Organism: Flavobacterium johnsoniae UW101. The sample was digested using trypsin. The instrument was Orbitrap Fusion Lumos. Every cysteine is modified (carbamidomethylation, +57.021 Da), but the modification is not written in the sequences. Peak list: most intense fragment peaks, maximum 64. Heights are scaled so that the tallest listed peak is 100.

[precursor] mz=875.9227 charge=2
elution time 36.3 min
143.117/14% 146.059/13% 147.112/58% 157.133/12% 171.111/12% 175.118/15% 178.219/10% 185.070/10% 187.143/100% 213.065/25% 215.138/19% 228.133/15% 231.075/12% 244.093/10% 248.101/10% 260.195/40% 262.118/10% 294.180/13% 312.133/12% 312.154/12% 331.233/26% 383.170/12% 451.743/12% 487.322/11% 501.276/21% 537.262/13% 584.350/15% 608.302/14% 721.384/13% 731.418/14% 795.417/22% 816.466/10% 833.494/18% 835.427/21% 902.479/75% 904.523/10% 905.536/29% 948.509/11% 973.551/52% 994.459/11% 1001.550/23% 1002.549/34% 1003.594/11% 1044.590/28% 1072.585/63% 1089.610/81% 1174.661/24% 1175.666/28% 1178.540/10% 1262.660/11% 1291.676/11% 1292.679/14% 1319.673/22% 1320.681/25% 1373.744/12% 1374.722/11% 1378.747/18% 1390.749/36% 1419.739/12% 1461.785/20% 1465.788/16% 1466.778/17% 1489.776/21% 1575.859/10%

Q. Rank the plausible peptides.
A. TIEDTNEINLANEFK
How sure: very high, 99%
Could also be: none found

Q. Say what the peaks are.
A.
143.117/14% [n/a] 146.059/13% [n/a] 147.112/58% [y1] 157.133/12% [n/a] 171.111/12% [n/a] 175.118/15% [n/a] 178.219/10% [n/a] 185.070/10% [n/a] 187.143/100% [a2] 213.065/25% [n/a] 215.138/19% [b2] 228.133/15% [n/a] 231.075/12% [n/a] 244.093/10% [n/a] 248.101/10% [n/a] 260.195/40% [n/a] 262.118/10% [n/a] 294.180/13% [y2] 312.133/12% [n/a] 312.154/12% [n/a] 331.233/26% [n/a] 383.170/12% [n/a] 451.743/12% [n/a] 487.322/11% [n/a] 501.276/21% [n/a] 537.262/13% [y4] 584.350/15% [n/a] 608.302/14% [y5] 721.384/13% [y6] 731.418/14% [n/a] 795.417/22% [n/a] 816.466/10% [n/a] 833.494/18% [n/a] 835.427/21% [y7] 902.479/75% [n/a] 904.523/10% [n/a] 905.536/29% [n/a] 948.509/11% [y8] 973.551/52% [n/a] 994.459/11% [n/a] 1001.550/23% [n/a] 1002.549/34% [n/a] 1003.594/11% [n/a] 1044.590/28% [n/a] 1072.585/63% [n/a] 1089.610/81% [n/a] 1174.661/24% [n/a] 1175.666/28% [n/a] 1178.540/10% [n/a] 1262.660/11% [n/a] 1291.676/11% [n/a] 1292.679/14% [n/a] 1319.673/22% [n/a] 1320.681/25% [n/a] 1373.744/12% [n/a] 1374.722/11% [n/a] 1378.747/18% [n/a] 1390.749/36% [n/a] 1419.739/12% [n/a] 1461.785/20% [n/a] 1465.788/16% [n/a] 1466.778/17% [n/a] 1489.776/21% [n/a] 1575.859/10% [n/a]

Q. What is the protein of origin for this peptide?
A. L-serine dehydratase (Fjoh_4709, A5FAQ3), residues 92 to 106.

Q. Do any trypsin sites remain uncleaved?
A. No.